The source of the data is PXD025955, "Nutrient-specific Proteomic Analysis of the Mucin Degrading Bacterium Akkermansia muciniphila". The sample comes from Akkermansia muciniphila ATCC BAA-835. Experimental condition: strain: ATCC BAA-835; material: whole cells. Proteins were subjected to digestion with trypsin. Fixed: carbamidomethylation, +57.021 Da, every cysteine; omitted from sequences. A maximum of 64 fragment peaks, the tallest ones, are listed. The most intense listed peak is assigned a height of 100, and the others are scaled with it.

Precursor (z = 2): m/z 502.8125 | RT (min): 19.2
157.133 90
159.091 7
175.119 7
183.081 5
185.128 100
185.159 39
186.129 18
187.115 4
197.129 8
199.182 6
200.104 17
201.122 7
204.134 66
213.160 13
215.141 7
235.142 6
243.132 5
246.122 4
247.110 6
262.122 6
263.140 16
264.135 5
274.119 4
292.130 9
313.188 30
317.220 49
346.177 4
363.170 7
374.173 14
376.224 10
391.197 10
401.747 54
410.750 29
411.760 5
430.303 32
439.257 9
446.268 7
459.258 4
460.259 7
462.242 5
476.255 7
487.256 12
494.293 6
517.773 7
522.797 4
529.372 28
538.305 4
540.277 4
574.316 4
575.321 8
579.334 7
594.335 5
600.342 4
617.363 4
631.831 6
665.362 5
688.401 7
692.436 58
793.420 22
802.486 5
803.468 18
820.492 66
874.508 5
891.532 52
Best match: IAQYVLLGK
Match probability: 0.99
Molecular formula: C48H81N11O12; Calculated monoisotopic mass: 1003.6066 Da; Precursor mass error: +3.8 ppm; Explained intensity: 69%; Bonds covered: 7 of 8; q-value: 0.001; Protein's organism: Akkermansia muciniphila
Fragment annotation:
ion	m/z
y2+	204.134
y3+	317.220
y4+	430.303
y5+	529.372
y6+	692.436
y7+	820.492
y7++	410.750
y8+	891.532
y8++	446.268
b2+	185.128
b3+	313.188
b4+	476.255
b5+	575.321
b6+	688.401
y7-NH3+	803.468
y8-NH3+	874.508
a2+	157.133
precursor-NH3++	494.293
AQ internal	200.104
VL internal	213.160
YV-CO internal	235.142
YV internal	263.140
QY-CO internal	264.135
QY internal	292.130
AQY internal	363.170
YVL internal	376.224
QYV internal	391.197